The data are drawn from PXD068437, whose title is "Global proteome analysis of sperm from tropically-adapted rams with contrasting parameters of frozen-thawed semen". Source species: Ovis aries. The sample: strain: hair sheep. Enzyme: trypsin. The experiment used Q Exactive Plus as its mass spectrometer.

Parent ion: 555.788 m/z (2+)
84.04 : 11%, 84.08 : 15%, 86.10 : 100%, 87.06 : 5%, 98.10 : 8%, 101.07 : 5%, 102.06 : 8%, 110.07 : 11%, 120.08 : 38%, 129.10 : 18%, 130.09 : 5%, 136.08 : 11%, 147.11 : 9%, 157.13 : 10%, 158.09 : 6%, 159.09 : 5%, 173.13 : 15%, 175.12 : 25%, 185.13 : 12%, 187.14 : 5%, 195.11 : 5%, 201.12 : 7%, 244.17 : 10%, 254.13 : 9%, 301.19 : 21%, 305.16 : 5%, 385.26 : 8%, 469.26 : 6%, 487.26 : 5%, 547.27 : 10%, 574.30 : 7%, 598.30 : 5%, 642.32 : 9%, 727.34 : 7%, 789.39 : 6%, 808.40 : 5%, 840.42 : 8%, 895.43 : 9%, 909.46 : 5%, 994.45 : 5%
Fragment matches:
175.12,y1
469.26,y3
598.30,y4
727.34,y5
840.42,y6
642.32,b5
789.39,b6
158.09,y1-NH3
305.16,y2-NH3
254.13,b2-NH3
87.06,a1
547.27,precursor-NH3++
84.04,immonium E-H2O
86.10,immonium L/I
102.06,immonium E
120.08,immonium F
Call: NRIEEFFR (0.99)
Molecular formula: C50H75N15O14
Matched intensity: 54%
Bond coverage: 6 of 7
Precursor neutral mass: 1109.561 Da
Residues the ladder does not order: N1-R2